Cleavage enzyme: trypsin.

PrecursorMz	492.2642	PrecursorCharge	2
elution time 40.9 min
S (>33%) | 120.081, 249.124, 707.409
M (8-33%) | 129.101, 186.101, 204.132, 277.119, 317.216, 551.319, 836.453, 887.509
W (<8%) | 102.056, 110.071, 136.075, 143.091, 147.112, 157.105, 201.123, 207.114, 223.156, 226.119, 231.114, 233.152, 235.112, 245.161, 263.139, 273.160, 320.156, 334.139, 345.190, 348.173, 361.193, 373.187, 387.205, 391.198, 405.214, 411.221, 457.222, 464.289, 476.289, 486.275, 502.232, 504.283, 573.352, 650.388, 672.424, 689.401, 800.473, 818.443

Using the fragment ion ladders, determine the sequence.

A neutral mass of 982.514 Da follows from the precursor at m/z 492.2642 with charge 2+.

y ions, from the C-terminus, starting at water plus a proton (19.018):
y1 147.112: +128.094 = K
y2 204.132: +57.020 = G
y3 317.216: +113.084 = L/I
y4 464.289: +147.073 = F
y5 551.319: +87.030 = S
y6 650.388: +99.069 = V
y7 707.409: +57.021 = G
y8 836.453: +129.044 = E
What is left from the last y ion to MH+: 147.07 = F

For the b series, read from the N-terminus and start from a proton (1.007):
b2 277.119: +276.112 = a gap that may be E + F (this step gives no order)
b3 334.139: +57.020 = G

The spectrum matches FEGVSFLGK, whose calculated mass is 982.512 Da. Caveat: nothing in these steps tells L from I.

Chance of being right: 0.99
Ion assignments:
- imm E, 102.056
- imm F, 120.081
- y1-18, 129.101
- y1, 147.112
- y2, 204.132
- a2, 249.124
- b2, 277.119
- y3, 317.216
- b3, 334.139
- internal-GVSF, 391.198
- internal-SFLG, 405.214
- y4, 464.289
- b5-18, 502.232
- y5, 551.319
- y6, 650.388
- y7-18, 689.401
- y7, 707.409
- y8-18, 818.443
- y8, 836.453